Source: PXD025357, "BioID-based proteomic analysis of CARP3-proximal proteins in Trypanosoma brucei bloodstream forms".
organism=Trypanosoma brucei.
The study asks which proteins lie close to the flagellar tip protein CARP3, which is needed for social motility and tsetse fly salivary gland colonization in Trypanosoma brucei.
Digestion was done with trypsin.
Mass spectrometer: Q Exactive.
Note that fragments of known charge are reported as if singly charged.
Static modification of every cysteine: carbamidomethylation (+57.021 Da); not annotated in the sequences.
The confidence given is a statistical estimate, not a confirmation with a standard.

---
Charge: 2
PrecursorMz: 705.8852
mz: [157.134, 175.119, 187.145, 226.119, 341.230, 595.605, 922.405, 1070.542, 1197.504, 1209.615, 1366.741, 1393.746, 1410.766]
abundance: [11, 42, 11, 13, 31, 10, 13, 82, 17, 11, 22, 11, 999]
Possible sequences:
- ALRPQVNCPTVR, 60%
Observed mass: 1409.756 Da
Assigned peaks: 157.134 = a2; 175.119 = y1; 341.230 = b3; 1070.542 = y9; 1209.615 = y10-17; 1410.766 = p